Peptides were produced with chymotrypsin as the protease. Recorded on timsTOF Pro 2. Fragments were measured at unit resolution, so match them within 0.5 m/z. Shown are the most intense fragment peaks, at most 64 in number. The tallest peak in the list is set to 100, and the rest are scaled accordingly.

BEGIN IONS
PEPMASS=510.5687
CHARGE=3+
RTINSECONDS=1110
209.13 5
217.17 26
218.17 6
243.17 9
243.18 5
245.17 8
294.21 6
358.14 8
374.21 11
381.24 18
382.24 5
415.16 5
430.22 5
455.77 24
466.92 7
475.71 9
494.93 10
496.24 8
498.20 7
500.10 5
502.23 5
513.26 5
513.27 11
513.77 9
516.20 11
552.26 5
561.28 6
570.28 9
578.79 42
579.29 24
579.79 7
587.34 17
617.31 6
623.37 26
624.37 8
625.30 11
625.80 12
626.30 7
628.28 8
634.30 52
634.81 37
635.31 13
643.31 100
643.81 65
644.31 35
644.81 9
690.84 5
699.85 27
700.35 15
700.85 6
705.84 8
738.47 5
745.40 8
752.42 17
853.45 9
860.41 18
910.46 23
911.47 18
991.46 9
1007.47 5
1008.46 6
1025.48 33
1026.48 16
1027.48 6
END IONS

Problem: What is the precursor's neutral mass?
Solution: Computed: 1528.684 Da. Method: (m/z − 1.00728) × 3.

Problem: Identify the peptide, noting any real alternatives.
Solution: MIEMDGTENKSKF
Certainty: 99%
Competing matches: none close

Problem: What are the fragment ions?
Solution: 217.17 = a2, 245.17 = b2, 294.21 = y2, 374.21 = b3, 381.24 = y3, 382.24 = y3 13C, 455.77 = y8++ or b12+++, 502.23 = b9-H2O++, 513.27 = y9++, 578.79 = y10++, 623.37 = y5, 624.37 = y5 13C, 634.30 = y11-H2O++, 643.31 = y11++, 690.84 = y12-H2O++, 699.85 = y12++, 752.42 = y6, 853.45 = y7, 910.46 = y8, 1007.47 = y9-H2O, 1008.46 = y9-NH3, 1025.48 = y9, 1026.48 = y9 13C

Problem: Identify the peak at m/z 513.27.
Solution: It is y9++ at m/z 513.27: the last 9 residues (DGTENKSKF), charge 2+.

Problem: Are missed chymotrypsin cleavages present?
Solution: No, none.

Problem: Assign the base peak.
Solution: The ion y11++ gives the peak at m/z 643.31; it corresponds to the last 11 residues (EMDGTENKSKF), charge 2+.

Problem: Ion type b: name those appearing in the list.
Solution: b2 and b3.